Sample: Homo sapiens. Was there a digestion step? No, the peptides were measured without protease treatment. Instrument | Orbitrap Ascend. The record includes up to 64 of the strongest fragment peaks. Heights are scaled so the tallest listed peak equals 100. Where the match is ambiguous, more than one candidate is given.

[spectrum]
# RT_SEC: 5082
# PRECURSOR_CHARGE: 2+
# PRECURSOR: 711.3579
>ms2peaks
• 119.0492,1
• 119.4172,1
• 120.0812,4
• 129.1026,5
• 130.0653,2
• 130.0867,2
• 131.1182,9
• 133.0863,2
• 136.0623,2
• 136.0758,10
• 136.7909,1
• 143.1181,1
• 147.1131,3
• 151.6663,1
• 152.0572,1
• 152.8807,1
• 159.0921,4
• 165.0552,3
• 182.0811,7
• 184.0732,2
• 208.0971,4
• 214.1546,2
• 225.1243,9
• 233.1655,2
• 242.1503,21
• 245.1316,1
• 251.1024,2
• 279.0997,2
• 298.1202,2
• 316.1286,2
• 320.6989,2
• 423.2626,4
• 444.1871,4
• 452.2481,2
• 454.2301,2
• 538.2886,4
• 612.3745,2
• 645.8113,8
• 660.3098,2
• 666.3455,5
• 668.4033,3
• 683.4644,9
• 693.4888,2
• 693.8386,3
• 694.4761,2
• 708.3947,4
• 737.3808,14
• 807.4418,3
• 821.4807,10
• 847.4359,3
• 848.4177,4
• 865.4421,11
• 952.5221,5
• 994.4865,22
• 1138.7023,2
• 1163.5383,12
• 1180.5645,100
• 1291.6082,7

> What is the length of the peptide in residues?
Residues: 11.

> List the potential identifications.
LQWEQAQDYLK (99%)

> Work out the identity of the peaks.
129.1026 → y1-H2O
130.0867 → y1-NH3
136.0758 → immonium Y
147.1131 → y1
159.0921 → immonium W
214.1546 → a2
225.1243 → b2-NH3
242.1503 → b2
251.1024 → int DY-CO
279.0997 → int DY
298.1202 → int WE-H2O
316.1286 → int WE
423.2626 → y3
444.1871 → int QWE
538.2886 → y4
645.8113 → y10-H2O++
666.3455 → y5
737.3808 → y6
847.4359 → y7-H2O
848.4177 → y7-NH3
865.4421 → y7
994.4865 → y8
1163.5383 → y9-NH3
1180.5645 → y9
1291.6082 → y10-NH3

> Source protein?
Matrilysin (MMP7, P09237), residues 30 to 40.